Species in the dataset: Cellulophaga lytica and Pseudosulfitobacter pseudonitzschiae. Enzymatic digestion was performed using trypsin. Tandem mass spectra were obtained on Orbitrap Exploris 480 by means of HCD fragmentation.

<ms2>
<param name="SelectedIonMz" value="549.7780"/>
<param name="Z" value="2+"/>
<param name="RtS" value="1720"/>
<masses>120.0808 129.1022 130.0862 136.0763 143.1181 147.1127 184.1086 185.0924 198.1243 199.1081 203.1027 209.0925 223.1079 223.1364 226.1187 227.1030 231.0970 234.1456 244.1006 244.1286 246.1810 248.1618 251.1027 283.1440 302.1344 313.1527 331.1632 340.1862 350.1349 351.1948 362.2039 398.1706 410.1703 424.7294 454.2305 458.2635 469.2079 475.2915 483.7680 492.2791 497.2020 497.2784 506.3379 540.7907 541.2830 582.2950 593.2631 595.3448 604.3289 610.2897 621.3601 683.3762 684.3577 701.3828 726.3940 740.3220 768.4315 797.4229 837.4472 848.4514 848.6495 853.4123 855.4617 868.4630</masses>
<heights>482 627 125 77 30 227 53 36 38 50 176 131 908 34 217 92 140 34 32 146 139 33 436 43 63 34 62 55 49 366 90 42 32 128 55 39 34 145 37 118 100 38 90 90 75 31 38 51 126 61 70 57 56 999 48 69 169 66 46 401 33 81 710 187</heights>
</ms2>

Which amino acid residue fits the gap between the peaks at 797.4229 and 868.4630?
The two peaks differ by 71.0401; this matches alanine (A), residue mass 71.0371.

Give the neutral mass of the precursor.
That works out to 1097.541 Da: (m/z − 1.00728) × 2.

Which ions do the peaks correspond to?
147.1127 is y(1) +K; 234.1456 is y(2) +S; 595.3448 is y(5) +TFL; 726.3940 is y(6) +M; 797.4229 is y(7) +A; 868.4630 is y(8) +A; 231.0970 is b(2) +TE; 302.1344 is b(3) +A; 129.1022 is y(1)-18; 130.0862 is y(1)-17; 203.1027 is a(2); 120.0808 is immonium F

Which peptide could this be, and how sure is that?
TEAAMTFLSK, 99%
Looks chimeric with: DKSFDFIVK/2 at m/z 549.80, with 244.1286 is b(2); 246.1810 is y(2); 331.1632 is b(3); 621.3601 is y(5); 740.3220 is b(6); 768.4315 is y(6); 853.4123 is b(7); 855.4617 is y(7)